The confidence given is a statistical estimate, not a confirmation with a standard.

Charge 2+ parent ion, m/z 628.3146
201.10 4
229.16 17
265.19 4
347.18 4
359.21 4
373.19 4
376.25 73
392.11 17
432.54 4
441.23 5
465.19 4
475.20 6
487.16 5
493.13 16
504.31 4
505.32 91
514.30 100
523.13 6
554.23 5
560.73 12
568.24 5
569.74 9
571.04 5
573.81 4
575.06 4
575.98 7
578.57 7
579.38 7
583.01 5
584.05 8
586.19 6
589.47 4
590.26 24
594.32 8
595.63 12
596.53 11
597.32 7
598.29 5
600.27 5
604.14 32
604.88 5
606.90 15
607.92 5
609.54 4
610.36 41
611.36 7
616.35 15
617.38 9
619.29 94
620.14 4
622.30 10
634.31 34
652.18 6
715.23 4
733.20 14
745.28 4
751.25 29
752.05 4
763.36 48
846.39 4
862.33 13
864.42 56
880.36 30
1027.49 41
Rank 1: VEYTEEEK[TMT6plex]
Reliability: 99%
Other possibilities: -
Modified residues: a TMT 6/10/11-plex tag on K8
Chemical formula: C52[13C]4H87N10[15N]O21
Calculated monoisotopic mass: 1254.6183 Da
Precursor error: -2.9 ppm
Matched intensity: 73%
Backbone bonds with an ion: 6 of 7
Protein: Phenylalanine-4-hydroxylase (Pah, P04176)
Location: 177-184
Order not fixed by the main ion series: V1-E2
Peak identities: 376.25: y1, 505.32: y2, 634.31: y3, 763.36: y4, 864.42: y5, 1027.49: y6, 514.30: y6++, 229.16: b2, 392.11: b3, 493.13: b4, 622.30: b5, 751.25: b6, 880.36: b7, 359.21: y1-NH3, 616.35: y3-H2O, 745.28: y4-H2O, 846.39: y5-H2O, 569.74: y7-H2O++, 475.20: b4-H2O, 604.14: b5-H2O, 733.20: b6-H2O, 862.33: b7-H2O, 201.10: a2, 465.19: a4, 619.29: precursor-H2O++, 752.05: b6 iso1

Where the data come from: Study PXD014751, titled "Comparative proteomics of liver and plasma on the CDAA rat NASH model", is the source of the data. The sample comes from Rattus norvegicus. Recorded for this sample: strain: Han Wistar (RjHan:WI); time: 12 weeks on diet; diet: CDAA and CSAA animals mixed in one TMT plex. enzyme=trypsin. Instrument: Orbitrap Fusion Lumos; fragmentation: CID. The fragment scans are low resolution (about ±0.5 m/z).